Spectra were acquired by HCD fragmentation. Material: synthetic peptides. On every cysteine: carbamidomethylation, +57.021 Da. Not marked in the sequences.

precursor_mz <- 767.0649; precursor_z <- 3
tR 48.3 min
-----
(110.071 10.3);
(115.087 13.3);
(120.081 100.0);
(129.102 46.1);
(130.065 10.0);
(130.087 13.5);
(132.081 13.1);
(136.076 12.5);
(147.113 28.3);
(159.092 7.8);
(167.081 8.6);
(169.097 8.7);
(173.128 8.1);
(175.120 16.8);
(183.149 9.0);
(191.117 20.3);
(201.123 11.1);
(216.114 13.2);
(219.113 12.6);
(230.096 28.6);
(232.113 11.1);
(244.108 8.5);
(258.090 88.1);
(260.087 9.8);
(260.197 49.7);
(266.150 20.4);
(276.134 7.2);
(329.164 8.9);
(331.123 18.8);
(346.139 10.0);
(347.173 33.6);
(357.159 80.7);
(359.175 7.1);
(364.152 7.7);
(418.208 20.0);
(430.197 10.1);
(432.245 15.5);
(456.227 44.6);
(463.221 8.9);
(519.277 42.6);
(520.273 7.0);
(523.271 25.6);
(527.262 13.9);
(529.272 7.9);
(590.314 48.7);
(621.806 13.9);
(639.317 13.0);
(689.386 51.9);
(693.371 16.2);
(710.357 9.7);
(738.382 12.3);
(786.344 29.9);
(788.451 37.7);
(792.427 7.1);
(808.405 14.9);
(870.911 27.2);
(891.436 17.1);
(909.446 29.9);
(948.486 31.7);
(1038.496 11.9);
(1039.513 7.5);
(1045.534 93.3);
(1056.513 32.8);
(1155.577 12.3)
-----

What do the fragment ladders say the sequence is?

The precursor at m/z 767.0649 with charge 3+ has a neutral mass of 2298.173 Da.

From the C-terminus, the y series, with water plus one proton (19.018) as its origin:
y1 147.113: +128.095 = K
y2 260.197: +113.084 = L/I
y4 432.245: +172.048 = perhaps D + G (order unknown)
y5 519.277: +87.032 = S
y6 590.314: +71.037 = A
y7 689.386: +99.072 = V
y8 788.451: +99.065 = V
y9 948.486: +160.035 = C(+57.02)
y10 1045.534: +97.048 = P
From the end of the y ladder to the whole peptide (MH+): 1253.65 = an open gap

From a start of one proton (1.007), the b ions read from the N-terminal end:
b2 219.113: +218.106 = perhaps A + F (order unknown)
b3 347.173: +128.060 = Q
b4 418.208: +71.035 = A
b6 693.371: +275.163 = perhaps F + K (order unknown)
b7 808.405: +115.034 = D
b8 909.446: +101.041 = T
b9 1056.513: +147.067 = F
b10 1155.577: +99.064 = V

Across the two ladders, b 1155.577 to the complement of y 1045.534: 99.08 = V

Partial sequence: {218.106}QA{275.163}DTFVVPCVVAS{172.048}LK. L = Leu or Ile.

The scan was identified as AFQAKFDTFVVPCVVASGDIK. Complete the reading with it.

Gap 218.106 -> AF (218.106)
Gap 275.163 -> KF (275.163)
Gap 172.048 -> GD (172.048)
Calculated mass 2298.172 Da; observed 2298.173 Da.

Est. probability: 0.99
Peak assignments:
120.081: immonium F
1045.534: y10
258.090: internal PC
357.159: internal VPC
689.386: y7
260.197: y2
590.314: y6
129.102: y1-H2O
456.227: internal VVPC
519.277: y5
788.451: y8
347.173: b3
1056.513: b9
948.486: y9
909.446: b8
230.096: internal PC-CO
147.113: y1
523.271: y10(2+)
191.117: a2
418.208: b4
331.123: internal ASGD
891.436: b8-H2O
693.371: b6
432.245: y4
808.405: b7
527.262: internal PCVVA
130.087: y1-NH3
219.113: b2
1155.577: b10
1038.496: b9-H2O
346.139: internal FDT-H2O
260.087: internal SGD
329.164: b3-H2O
463.221: internal DTFV
529.272: b5-NH3
364.152: internal FDT
276.134: internal FQ
359.175: internal CVV